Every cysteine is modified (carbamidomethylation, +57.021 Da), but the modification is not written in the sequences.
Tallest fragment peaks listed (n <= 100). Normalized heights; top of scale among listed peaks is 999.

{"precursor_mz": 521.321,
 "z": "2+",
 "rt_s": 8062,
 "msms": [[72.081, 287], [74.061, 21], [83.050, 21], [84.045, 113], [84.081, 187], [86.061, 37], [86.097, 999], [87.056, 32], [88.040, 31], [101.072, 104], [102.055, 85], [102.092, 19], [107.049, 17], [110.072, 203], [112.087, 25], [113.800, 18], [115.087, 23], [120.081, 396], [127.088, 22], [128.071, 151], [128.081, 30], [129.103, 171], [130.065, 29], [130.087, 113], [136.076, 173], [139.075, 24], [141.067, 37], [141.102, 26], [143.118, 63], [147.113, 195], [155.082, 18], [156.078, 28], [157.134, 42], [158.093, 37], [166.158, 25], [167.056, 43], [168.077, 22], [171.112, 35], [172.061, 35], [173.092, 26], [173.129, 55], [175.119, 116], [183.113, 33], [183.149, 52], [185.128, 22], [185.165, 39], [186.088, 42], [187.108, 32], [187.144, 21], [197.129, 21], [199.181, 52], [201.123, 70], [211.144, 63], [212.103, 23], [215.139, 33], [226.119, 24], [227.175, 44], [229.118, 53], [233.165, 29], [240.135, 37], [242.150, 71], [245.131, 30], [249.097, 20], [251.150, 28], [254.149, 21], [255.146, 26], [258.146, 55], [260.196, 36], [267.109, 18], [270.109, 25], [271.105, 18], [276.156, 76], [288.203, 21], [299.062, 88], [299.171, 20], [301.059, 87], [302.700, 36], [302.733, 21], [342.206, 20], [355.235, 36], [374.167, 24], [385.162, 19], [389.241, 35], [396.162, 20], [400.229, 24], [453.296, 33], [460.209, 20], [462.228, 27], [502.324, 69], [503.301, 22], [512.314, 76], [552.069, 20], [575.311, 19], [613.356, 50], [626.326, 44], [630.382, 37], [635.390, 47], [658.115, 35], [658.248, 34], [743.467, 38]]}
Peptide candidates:
1. QVALQIIEK, 99%
Modified residues: none
Calculated mass: 1040.6230 Da
Explained intensity: 45%
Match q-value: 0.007
Taxon: Homo sapiens
Neutral mass: 1040.627 Da
Order taken from the database: Q1-A3
Peak assignments:
y1 147.113
y2 276.156
y3 389.241
y4 502.324
y5 630.382
y6 743.467
b3 299.171
y1-H2O 129.103
y1-NH3 130.087
y2-H2O 258.146
y5-NH3 613.356
b6-H2O 635.390
a1 101.072
prec-H2O++ 512.314
int(LQI) 355.235
imm(V) 72.081
imm(E-H2O) 84.045
imm(K-NH3) 84.081
imm(L/I) 86.097
imm(E) 102.055

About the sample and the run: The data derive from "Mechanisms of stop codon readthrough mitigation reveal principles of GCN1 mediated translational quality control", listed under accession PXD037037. Species listed for the study: Caenorhabditis elegans and Homo sapiens. The study examines how metazoan cells clear proteins made by stop codon readthrough into the 3′UTR, involving the BAG6 chaperone complex and the ribosome collision sensor GCN1. Proteomics covers affinity pull-downs (GFP-Trap interactome and mRNA pull-down of a YFP reporter) from C. elegans and samples from human HEK293 cells. The protease used was trypsin. Fragment spectra were generated by HCD and measured on Q Exactive HF.